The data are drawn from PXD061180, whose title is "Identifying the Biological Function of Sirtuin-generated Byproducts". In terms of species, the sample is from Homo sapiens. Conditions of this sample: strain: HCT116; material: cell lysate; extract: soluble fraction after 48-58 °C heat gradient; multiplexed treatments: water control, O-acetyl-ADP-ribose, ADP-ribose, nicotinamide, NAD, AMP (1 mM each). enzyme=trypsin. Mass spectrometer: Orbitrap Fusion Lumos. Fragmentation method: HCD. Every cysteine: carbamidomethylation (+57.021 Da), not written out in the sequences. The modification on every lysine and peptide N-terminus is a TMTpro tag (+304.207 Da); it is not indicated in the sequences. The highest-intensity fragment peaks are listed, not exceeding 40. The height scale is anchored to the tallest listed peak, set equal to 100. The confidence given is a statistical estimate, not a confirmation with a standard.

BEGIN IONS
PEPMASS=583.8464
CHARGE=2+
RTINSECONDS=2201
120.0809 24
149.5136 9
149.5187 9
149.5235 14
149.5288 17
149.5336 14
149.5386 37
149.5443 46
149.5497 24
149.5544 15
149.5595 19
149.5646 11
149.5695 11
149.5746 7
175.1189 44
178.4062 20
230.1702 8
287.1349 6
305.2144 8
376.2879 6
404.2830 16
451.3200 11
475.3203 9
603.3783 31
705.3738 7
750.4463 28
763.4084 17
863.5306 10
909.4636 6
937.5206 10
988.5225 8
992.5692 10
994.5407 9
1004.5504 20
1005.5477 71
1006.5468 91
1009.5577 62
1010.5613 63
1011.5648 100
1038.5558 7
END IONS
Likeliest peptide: VAQFLER
Conf.: very high
Competing matches: none
Modifications: only the fixed ones | Calculated mass: 1165.6780 Da | Matched intensity: 22% | Cleavages seen: 6 of 6 | Source protein: Calmin (CLMN, Q96JQ2) | Peptide ends: one end was not made by the enzyme
Peak annotations: y1 = 175.12 | b3 = 603.38 | b4 = 750.45 | immonium F = 120.08 | y6 = 763.41 | b1 = 404.28 | b5 = 863.53 | b6 = 992.57 | b2 = 475.32 | whole tag = 305.21 | a1 = 376.29 | y2-NH3 = 287.13